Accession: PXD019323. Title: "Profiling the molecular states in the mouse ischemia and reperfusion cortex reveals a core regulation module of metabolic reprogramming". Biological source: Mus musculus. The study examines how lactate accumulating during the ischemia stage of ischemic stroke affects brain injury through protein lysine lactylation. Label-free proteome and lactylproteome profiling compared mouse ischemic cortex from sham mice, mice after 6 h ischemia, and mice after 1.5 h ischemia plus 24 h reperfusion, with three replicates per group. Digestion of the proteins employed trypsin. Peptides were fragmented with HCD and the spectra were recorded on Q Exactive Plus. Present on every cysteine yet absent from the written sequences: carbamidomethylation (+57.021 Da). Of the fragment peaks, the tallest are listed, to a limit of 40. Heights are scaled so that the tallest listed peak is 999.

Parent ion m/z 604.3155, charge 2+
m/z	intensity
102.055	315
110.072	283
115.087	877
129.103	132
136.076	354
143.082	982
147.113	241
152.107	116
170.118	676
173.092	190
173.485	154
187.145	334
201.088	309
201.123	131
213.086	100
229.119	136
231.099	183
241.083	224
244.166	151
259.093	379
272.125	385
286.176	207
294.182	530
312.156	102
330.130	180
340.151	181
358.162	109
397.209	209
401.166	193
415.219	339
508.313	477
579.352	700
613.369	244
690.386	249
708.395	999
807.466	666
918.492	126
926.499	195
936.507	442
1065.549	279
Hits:
* AAEEVEAK[+86.0368]FK 90%
Molecular formula: C54H86N12O19
Matched intensity: 79%
Observed mass: 1206.616 Da
Fragment ions:
  102.055 immonium E
  115.087 a2+
  129.103 y1-H2O+
  143.082 b2+
  147.113 y1+
  173.092 AE-CO internal
  201.088 AE internal
  201.123 EV-CO internal
  229.119 EV internal
  231.099 EE-CO internal
  241.083 EE-H2O internal
  259.093 EE internal
  272.125 b3+
  286.176 AK[+86.0368] internal
  294.182 y2+
  330.130 AEE internal
  340.151 EEV-H2O internal
  358.162 EEV internal
  397.209 EAK[+86.0368]-H2O internal
  401.166 b4+
  415.219 EAK[+86.0368] internal
  508.313 y3+
  579.352 y4+
  690.386 y5-H2O+
  708.395 y5+
  807.466 y6+
  918.492 y7-H2O+
  936.507 y7+
  1065.549 y8+